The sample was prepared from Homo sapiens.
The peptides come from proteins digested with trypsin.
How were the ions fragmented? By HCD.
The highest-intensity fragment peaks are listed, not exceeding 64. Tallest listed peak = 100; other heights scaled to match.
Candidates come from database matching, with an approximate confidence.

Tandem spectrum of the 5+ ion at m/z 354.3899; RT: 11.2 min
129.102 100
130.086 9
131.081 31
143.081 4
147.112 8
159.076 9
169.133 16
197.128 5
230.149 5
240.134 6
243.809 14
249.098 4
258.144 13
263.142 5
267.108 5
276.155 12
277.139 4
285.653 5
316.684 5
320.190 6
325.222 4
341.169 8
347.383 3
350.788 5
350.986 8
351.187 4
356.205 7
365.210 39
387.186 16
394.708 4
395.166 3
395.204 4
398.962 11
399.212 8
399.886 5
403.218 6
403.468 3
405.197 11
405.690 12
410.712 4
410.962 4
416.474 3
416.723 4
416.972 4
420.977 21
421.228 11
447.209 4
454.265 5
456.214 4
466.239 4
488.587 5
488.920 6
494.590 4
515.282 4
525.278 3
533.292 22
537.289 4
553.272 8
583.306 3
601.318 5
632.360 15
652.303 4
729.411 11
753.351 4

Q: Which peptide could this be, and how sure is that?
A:
- SAKEHQETKPVKEEK (99%)

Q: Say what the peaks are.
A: 129.10 = y1-H2O | 130.09 = y1-NH3 | 131.08 = a2 | 147.11 = y1 | 159.08 = b2 | 169.13 = internal PV-CO | 197.13 = internal PV | 230.15 = internal TK | 243.81 = y6^3 | 249.10 = internal EH-H2O | 258.14 = y2-H2O | 267.11 = internal EH | 276.16 = y2 | 277.14 = b5^2 | 316.68 = y5^2 | 320.19 = y8^3 | 325.22 = internal KPV | 341.17 = b6^2 | 350.79 = prec-H2O^5 | 350.99 = prec-NH3^5 | 351.19 = prec-NH3^5 iso1 | 356.21 = y6-H2O^2 | 365.21 = y6^2 | 387.19 = y3-H2O | 395.17 = internal EHQ | 395.20 = internal KEH | 405.20 = y3 | 405.69 = b7^2 | 447.21 = b8-H2O^2 | 454.27 = internal PVKE | 456.21 = b8^2 | 466.24 = internal AKEH | 494.59 = y12^3 | 515.28 = y4-H2O | 525.28 = a5 | 533.29 = y4 | 537.29 = y13^3 | 553.27 = b5 | 583.31 = internal PVKEE | 632.36 = y5 | 729.41 = y6

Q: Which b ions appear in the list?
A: b2, b5, b6, b7 and b8.

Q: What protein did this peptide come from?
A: E3 ubiquitin-protein ligase RBBP6 (RBBP6, Q7Z6E9), residues 1095 to 1109.

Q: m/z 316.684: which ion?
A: That peak, m/z 316.684, is y5^2: the last 5 residues (VKEEK), charge 2+.

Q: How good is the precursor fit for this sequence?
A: Against the calculated m/z of 354.3905, the error is -1.8 ppm.